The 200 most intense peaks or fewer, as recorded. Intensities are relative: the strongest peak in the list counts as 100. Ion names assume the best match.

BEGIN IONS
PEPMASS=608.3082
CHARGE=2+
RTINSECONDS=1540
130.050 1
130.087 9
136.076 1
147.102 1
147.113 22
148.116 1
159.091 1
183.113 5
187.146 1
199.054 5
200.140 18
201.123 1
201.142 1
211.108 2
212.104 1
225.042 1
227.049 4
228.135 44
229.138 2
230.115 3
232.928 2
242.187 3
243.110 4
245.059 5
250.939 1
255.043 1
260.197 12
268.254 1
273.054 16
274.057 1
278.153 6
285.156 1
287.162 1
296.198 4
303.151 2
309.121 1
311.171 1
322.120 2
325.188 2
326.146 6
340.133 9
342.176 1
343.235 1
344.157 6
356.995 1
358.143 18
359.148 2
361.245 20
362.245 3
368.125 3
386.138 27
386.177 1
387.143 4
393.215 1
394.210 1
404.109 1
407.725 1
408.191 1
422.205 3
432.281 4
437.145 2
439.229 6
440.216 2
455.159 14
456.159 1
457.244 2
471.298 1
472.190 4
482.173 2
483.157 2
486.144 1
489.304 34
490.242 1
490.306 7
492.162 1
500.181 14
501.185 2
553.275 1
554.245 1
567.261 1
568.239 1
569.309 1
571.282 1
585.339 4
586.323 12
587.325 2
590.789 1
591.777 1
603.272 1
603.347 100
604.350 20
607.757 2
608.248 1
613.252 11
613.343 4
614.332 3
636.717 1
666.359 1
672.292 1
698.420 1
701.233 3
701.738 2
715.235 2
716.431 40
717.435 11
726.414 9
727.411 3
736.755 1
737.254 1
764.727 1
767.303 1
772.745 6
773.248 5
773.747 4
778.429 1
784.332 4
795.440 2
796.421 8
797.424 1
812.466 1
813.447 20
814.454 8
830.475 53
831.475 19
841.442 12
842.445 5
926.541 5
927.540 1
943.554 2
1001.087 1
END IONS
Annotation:
  147.113 y_1
  260.197 y_2
  361.245 y_3
  432.281 y_4
  489.304 y_5
  603.347 y_6
  716.431 y_7
  830.475 y_8
  943.554 y_9
  273.054 b_2
  386.138 b_3
  500.181 b_4
  784.332 b_7
  130.087 y_1-NH3
  242.187 y_2-H2O
  343.235 y_3-H2O
  471.298 y_5-H2O
  585.339 y_6-H2O
  586.323 y_6-NH3
  698.420 y_7-H2O
  812.466 y_8-H2O
  813.447 y_8-NH3
  255.043 b_2-H2O
  368.125 b_3-H2O
  482.173 b_4-H2O
  483.157 b_4-NH3
  767.303 b_7-NH3
  245.059 a_2
  358.143 a_3
  472.190 a_4
  200.140 int IN-CO
  212.104 int GAT-H2O
  228.135 int IN
  230.115 int GAT
  243.110 int NGA
  285.156 int ING
  342.176 int NIN
  344.157 int NGAT
  148.116 y_1 iso1
  201.142 int IN-CO iso1
  229.138 int IN iso1
  274.057 b_2 iso1
  359.148 a_3 iso1
  362.245 y_3 iso1
  387.143 b_3 iso1
  490.306 y_5 iso1
  501.185 b_4 iso1
  587.325 y_6-NH3 iso1
  604.350 y_6 iso1
  717.435 y_7 iso1
  814.454 y_8-NH3 iso1
  831.475 y_8 iso1
Match: C[+39.9949]EININGATLK (prob. 75%)
Precursor neutral mass: 1214.602 Da

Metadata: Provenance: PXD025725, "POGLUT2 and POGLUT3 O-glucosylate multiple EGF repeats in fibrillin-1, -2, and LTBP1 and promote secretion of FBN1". Organism(s): Homo sapiens. Sample conditions: strain: HEK293T; material: recombinant protein purified from conditioned medium; genotype: POGLUT2 and POGLUT3 double knockout; protein: FBN1 N-terminal fragment. The enzyme used for digestion was trypsin. The peptide ions were fragmented by HCD; the mass spectrometer was Q Exactive.